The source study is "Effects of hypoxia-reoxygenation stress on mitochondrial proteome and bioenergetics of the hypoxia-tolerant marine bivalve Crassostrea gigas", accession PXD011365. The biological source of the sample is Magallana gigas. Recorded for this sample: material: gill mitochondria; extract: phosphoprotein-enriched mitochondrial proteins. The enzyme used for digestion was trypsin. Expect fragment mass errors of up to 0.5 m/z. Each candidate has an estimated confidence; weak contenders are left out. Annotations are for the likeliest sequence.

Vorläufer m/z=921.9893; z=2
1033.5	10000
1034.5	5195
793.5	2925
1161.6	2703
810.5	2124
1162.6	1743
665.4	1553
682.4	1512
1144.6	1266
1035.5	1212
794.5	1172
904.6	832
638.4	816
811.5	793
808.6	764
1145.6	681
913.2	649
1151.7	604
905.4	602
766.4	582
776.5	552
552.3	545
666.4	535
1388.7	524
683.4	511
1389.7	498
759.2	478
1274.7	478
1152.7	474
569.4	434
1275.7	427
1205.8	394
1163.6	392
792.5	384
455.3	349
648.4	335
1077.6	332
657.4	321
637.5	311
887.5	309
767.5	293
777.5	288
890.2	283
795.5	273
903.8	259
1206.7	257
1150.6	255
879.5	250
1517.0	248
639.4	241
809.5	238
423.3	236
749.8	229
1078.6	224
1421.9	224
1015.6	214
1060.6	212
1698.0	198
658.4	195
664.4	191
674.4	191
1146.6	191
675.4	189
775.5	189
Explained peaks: 423.3 is y3, 638.4 is y5, 766.4 is y6, 879.5 is y7, 1033.5 is y9, 1161.6 is y10, 1388.7 is y12, 1517.0 is y13, 808.6 is y14(2+), 455.3 is b4, 569.4 is b5, 682.4 is b6, 810.5 is b7, 1077.6 is b10, 1205.8 is b11, 1015.6 is y9-H2O, 1144.6 is y10-NH3, 552.3 is b5-NH3, 664.4 is b6-H2O, 665.4 is b6-NH3, 792.5 is b7-H2O, 793.5 is b7-NH3, 1060.6 is b10-NH3, 639.4 is y5 13C, 666.4 is b6-NH3 13C, 683.4 is b6 13C, 767.5 is y6 13C, 794.5 is b7-NH3 13C, 811.5 is b7 13C, 1034.5 is y9 13C, 1078.6 is b10 13C, 1145.6 is y10-NH3 13C, 1162.6 is y10 13C, 1206.7 is b11 13C, 1389.7 is y12 13C
Match: INVQNIQPGLQSQFEK (99%)
Modified residues: none
Chemical formula: C81H131N23O26
Error: +0.3 ppm
Bond coverage: 10 of 15
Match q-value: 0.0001
Precursor neutral mass: 1841.964 Da
Order not shown by the fragments: I1-N2, P8-G9, S12-Q13, F14-K16